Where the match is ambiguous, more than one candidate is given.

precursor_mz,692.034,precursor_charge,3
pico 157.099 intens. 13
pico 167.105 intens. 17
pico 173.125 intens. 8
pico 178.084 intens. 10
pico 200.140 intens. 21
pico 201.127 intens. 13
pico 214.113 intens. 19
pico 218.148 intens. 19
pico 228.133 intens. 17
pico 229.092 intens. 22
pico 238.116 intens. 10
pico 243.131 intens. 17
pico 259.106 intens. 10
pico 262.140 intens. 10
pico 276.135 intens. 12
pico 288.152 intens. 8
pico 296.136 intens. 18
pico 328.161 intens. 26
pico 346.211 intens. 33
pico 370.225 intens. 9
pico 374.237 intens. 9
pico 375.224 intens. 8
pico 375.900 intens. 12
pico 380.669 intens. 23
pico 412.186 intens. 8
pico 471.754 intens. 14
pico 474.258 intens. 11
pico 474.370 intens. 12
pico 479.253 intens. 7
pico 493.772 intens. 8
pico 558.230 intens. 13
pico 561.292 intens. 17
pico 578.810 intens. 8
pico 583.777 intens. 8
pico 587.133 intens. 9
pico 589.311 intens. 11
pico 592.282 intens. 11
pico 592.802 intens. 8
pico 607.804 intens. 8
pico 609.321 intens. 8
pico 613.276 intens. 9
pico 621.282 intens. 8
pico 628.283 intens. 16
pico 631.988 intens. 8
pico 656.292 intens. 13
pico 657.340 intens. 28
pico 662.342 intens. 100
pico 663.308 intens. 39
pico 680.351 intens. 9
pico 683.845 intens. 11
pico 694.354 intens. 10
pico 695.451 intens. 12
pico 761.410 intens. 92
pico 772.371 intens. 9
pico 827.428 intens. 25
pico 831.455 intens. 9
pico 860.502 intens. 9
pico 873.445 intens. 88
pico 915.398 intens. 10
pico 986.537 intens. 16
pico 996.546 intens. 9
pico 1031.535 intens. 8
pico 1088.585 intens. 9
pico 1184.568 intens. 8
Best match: unknown

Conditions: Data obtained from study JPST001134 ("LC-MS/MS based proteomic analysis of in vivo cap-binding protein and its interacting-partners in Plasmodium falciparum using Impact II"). Organism of origin: Plasmodium falciparum 3D7. The sample: strain: 3D7. The sample was digested using trypsin. Mass spectrometer used: impact II.